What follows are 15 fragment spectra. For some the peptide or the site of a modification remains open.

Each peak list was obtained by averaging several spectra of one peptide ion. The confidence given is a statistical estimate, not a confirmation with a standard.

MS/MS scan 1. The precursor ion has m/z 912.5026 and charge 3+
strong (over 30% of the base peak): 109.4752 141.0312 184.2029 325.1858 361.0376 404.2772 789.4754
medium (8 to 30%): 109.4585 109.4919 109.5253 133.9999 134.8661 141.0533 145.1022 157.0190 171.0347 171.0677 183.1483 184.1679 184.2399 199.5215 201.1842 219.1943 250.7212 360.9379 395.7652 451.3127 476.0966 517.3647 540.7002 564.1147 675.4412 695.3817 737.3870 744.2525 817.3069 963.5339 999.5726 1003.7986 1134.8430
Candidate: [iTRAQ8plex]-VLSANPLAPLNIEC[Carbamidomethyl]LMDEK[iTRAQ8plex], 0.90
Share of listed intensity explained: 28%; Bonds covered: 6 of 18
Matched peaks: 325.1858 = internal NPL, 404.2772 = b1+, 451.3127 = y1+, 517.3647 = b2+, 675.4412 = b4+, 695.3817 = y3+, 789.4754 = b5+

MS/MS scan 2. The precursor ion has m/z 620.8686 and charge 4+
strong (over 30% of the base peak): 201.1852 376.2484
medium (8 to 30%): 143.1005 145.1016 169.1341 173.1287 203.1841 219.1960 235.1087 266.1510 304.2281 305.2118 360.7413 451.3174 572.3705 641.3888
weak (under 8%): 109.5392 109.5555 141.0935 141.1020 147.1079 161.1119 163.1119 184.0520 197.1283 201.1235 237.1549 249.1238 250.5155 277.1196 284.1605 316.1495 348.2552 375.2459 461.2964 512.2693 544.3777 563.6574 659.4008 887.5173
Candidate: [iTRAQ8plex]-APVSLDFETSVFK[iTRAQ8plex]K[iTRAQ8plex], 0.90
Share of listed intensity explained: 46%; Bonds covered: 5 of 13
Matched peaks: 266.1510 = internal PVS-H2O, 284.1605 = internal PVS, 305.2118 = cleaved tag, 316.1495 = internal SLD, 348.2552 = a1+, 376.2484 = b1+, 451.3174 = y1+, 512.2693 = internal PVSLD, 544.3777 = a3+, 572.3705 = b3+, 641.3888 = b4-H2O+, 659.4008 = b4+, 887.5173 = b6+

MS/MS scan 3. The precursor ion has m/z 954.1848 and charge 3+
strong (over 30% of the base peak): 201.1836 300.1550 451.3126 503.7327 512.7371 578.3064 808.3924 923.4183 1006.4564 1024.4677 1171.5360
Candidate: [iTRAQ8plex]-SGETEDTFIADLAVGLSTGQIK[iTRAQ8plex], 0.90
Share of listed intensity explained: 80%; Bonds covered: 6 of 21
Matched peaks: 300.1550 = internal IAD, 451.3126 = y1+, 578.3064 = b3+, 808.3924 = b5+, 923.4183 = b6+, 1006.4564 = b7-H2O+, 1024.4677 = b7+, 1171.5360 = b8+

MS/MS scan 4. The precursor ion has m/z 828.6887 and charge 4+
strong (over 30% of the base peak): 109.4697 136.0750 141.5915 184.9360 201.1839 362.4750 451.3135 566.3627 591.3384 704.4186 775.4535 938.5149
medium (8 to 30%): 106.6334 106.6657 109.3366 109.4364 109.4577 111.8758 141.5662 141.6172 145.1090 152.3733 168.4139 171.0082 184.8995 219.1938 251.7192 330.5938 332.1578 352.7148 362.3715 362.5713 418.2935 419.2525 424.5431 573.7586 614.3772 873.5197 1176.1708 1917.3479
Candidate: [iTRAQ8plex]-NTALAYLASLEDPAYMELALNEYK[iTRAQ8plex], 0.90
Share of listed intensity explained: 39%; Bonds covered: 7 of 23
Matched peaks: 136.0750 = immonium Y, 332.1578 = internal PAY, 419.2525 = b1+, 451.3135 = y1+, 591.3384 = b3+, 614.3772 = y2+, 704.4186 = b4+, 775.4535 = b5+, 938.5149 = b6+

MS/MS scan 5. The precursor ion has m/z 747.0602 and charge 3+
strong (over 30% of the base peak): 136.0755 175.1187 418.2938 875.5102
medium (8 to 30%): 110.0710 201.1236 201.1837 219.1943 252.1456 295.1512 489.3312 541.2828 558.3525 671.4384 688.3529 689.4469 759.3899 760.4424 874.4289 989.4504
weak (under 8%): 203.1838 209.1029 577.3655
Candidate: [iTRAQ8plex]-LASLADLYVN[Deamidated]DAFGTAHR, 0.99
Share of listed intensity explained: 88%; Bonds covered: 10 of 17
Matched peaks: 110.0710 = immonium H, 136.0755 = immonium Y, 175.1187 = y1+, 201.1236 = internal SL, 209.1029 = internal AH, 295.1512 = y2-NH3+, 418.2938 = b1+, 489.3312 = b2+, 541.2828 = y5+, 558.3525 = b3-H2O+, 671.4384 = b4-H2O+, 688.3529 = y6+, 689.4469 = b4+, 759.3899 = y7+, 874.4289 = y8+, 875.5102 = b6+, 989.4504 = y9+

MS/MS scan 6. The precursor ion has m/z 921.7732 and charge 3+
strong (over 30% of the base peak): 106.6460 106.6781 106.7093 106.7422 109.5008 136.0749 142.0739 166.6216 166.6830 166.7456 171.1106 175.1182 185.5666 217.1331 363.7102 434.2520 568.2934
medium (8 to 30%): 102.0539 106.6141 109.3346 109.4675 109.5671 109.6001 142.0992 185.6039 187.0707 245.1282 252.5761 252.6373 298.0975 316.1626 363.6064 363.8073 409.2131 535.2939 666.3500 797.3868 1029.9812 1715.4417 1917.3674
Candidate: [iTRAQ8plex]-ETFDEANPFANEGEEIASVAYR, 0.90
Share of listed intensity explained: 23%; Bonds covered: 6 of 21
Matched peaks: 102.0539 = immonium E, 136.0749 = immonium Y, 175.1182 = y1+, 316.1626 = internal PFA, 409.2131 = y3+, 434.2520 = b1+, 535.2939 = b2+, 666.3500 = y6+, 797.3868 = b4+

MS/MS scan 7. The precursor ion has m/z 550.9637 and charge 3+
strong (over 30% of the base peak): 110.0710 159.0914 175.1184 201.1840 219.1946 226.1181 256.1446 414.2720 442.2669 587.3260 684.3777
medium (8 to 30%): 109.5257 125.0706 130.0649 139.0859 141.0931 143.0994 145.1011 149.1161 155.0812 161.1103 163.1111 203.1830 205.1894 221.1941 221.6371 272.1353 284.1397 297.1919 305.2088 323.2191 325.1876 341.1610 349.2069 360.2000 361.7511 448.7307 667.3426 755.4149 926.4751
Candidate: [iTRAQ8plex]-HPWGNAPGAVANR, 0.99
Share of listed intensity explained: 63%; Bonds covered: 7 of 12
Matched peaks: 110.0710 = immonium H, 155.0812 = internal PG, 159.0914 = immonium W, 175.1184 = y1+, 221.6371 = b1++, 226.1181 = internal APG, 256.1446 = internal PW-CO, 272.1353 = y2-NH3+, 284.1397 = internal PW, 305.2088 = cleaved tag, 325.1876 = internal PGAV, 341.1610 = internal PWG, 360.2000 = y3+, 414.2720 = a1+, 442.2669 = b1+, 448.7307 = b5++, 587.3260 = y6+, 667.3426 = y7-NH3+, 684.3777 = y7+, 755.4149 = y8+, 926.4751 = y10+

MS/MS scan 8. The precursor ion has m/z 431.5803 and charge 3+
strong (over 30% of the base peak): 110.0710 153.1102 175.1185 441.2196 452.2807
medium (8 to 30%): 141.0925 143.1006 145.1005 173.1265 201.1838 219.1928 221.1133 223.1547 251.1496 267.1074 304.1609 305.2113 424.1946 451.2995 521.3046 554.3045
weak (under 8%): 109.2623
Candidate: [iTRAQ8plex]-FSTVIHER, 0.99
Share of listed intensity explained: 73%; Bonds covered: 5 of 7
Matched peaks: 110.0710 = immonium H, 175.1185 = y1+, 221.1133 = y3++, 223.1547 = internal IH-CO, 251.1496 = internal IH, 267.1074 = internal HE, 304.1609 = y2+, 305.2113 = cleaved tag, 424.1946 = y3-NH3+, 441.2196 = y3+, 452.2807 = b1+, 521.3046 = b2-H2O+, 554.3045 = y4+

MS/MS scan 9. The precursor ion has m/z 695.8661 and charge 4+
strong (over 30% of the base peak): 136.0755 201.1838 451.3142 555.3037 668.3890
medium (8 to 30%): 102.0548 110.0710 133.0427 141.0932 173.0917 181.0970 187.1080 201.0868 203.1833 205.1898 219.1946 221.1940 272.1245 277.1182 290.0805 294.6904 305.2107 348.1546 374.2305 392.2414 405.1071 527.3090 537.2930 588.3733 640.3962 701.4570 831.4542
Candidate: [iTRAQ8plex]-SYLYC[Carbamidomethyl]EDVAEAFEVVLHK[iTRAQ8plex], 0.90
Share of listed intensity explained: 80%; Bonds covered: 7 of 17
Matched peaks: 102.0548 = immonium E, 110.0710 = immonium H, 133.0427 = immonium C(cam), 136.0755 = immonium Y, 173.0917 = internal AE-CO, 201.0868 = internal AE, 272.1245 = internal AEA, 277.1182 = internal FE, 290.0805 = internal C[Carbamidomethyl]E, 294.6904 = y2++, 305.2107 = cleaved tag, 348.1546 = internal EAF, 392.2414 = b1+, 405.1071 = internal C[Carbamidomethyl]ED, 451.3142 = y1+, 527.3090 = a2+, 537.2930 = b2-H2O+, 555.3037 = b2+, 588.3733 = y2+, 640.3962 = a3+, 668.3890 = b3+, 701.4570 = y3+, 831.4542 = b4+

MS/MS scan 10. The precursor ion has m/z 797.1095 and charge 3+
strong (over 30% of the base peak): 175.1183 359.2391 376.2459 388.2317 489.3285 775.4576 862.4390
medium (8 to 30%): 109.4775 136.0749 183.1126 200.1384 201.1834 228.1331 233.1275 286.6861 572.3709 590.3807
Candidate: [iTRAQ8plex]-ALTNAIGNLNLQGPYADALR, 0.90
Share of listed intensity explained: 78%; Bonds covered: 7 of 19
Matched peaks: 136.0749 = immonium Y, 175.1183 = y1+, 200.1384 = internal NL-CO, 228.1331 = internal NL, 359.2391 = y3+, 376.2459 = b1+, 489.3285 = b2+, 572.3709 = b3-H2O+, 590.3807 = b3+, 775.4576 = b5+, 862.4390 = y8+

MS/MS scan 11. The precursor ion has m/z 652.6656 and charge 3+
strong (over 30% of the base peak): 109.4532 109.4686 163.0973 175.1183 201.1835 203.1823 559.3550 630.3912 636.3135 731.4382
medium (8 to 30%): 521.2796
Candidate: [iTRAQ8plex]-TN[Deamidated]DSAGDGTTTASILAR, 0.90
Share of listed intensity explained: 51%; Bonds covered: 5 of 16
Matched peaks: 175.1183 = y1+, 559.3550 = y5+, 630.3912 = y6+, 636.3135 = b3+, 731.4382 = y7+

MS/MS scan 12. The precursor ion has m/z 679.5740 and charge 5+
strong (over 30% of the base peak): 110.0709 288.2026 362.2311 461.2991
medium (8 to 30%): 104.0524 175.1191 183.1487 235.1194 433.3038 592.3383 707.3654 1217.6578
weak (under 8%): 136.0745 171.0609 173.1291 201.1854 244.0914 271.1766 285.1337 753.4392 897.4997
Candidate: [iTRAQ8plex]-GVMDQTVGEGTHFLIPILQRPHIFDIR, 0.90
Share of listed intensity explained: 87%; Bonds covered: 7 of 26
Matched peaks: 104.0524 = immonium M, 110.0709 = immonium H, 175.1191 = y1+, 235.1194 = internal PH, 244.0914 = internal DQ, 271.1766 = y2-NH3+, 285.1337 = internal HF, 288.2026 = y2+, 362.2311 = b1+, 433.3038 = a2+, 461.2991 = b2+, 592.3383 = b3+, 707.3654 = b4+, 897.4997 = y7+

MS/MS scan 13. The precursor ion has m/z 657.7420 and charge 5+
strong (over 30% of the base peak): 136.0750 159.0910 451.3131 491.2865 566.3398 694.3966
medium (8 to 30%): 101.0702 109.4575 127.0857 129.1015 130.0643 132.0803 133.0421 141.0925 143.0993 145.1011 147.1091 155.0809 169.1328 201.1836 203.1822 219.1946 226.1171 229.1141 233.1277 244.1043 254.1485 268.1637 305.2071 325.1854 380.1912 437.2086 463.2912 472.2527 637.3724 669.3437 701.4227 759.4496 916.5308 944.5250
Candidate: [iTRAQ8plex]-WPLGWPVGAFPGPQGPYYC[Carbamidomethyl]GVGADK[iTRAQ8plex], 0.90
Share of listed intensity explained: 73%; Bonds covered: 7 of 24
Matched peaks: 101.0702 = immonium Q, 127.0857 = internal PG-CO, 133.0421 = immonium C(cam), 136.0750 = immonium Y, 155.0809 = internal PG, 159.0910 = immonium W, 226.1171 = internal PQ, 244.1043 = internal GW, 254.1485 = internal PVG, 268.1637 = internal PLG, 305.2071 = cleaved tag, 325.1854 = internal PVGA, 380.1912 = internal PGPQ, 437.2086 = internal PGPQG, 451.3131 = y1+, 463.2912 = a1+, 472.2527 = internal PVGAF, 491.2865 = b1+, 566.3398 = y2+, 637.3724 = y3+, 694.3966 = y4+, 701.4227 = b3+, 916.5308 = a5+, 944.5250 = b5+

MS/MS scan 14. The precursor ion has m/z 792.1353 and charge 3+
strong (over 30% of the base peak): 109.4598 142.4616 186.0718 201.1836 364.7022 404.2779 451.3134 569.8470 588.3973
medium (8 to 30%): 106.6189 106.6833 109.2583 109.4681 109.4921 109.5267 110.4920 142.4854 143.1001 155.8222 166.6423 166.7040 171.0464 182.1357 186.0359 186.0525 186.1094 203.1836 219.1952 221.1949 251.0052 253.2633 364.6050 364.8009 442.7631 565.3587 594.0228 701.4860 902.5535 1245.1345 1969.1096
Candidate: [iTRAQ8plex]-VAIIGSGPAGLAAADQLNK[iTRAQ8plex], 0.90
Share of listed intensity explained: 22%; Bonds covered: 6 of 18
Matched peaks: 404.2779 = b1+, 451.3134 = y1+, 565.3587 = y2+, 588.3973 = b3+, 701.4860 = b4+, 902.5535 = b7+

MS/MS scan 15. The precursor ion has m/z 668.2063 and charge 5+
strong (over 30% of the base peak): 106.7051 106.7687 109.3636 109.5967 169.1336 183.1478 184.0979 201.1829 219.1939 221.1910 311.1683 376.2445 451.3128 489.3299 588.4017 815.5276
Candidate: [iTRAQ8plex]-AIVNLISNPVNSTVPIAAEVFK[iTRAQ8plex]K[iTRAQ8plex], 0.40; else [iTRAQ8plex]-AIVNIISNPVNSTVPIAAEVFK[iTRAQ8plex]K[iTRAQ8plex], 0.20
I/L variants: identical fragment masses.
Matched peaks (best match): 311.1683 = internal NPV, 376.2445 = b1+, 451.3128 = y1+, 489.3299 = b2+, 588.4017 = b3+, 815.5276 = b5+

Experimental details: Sample species: Arabidopsis thaliana. Fragmentation used: HCD.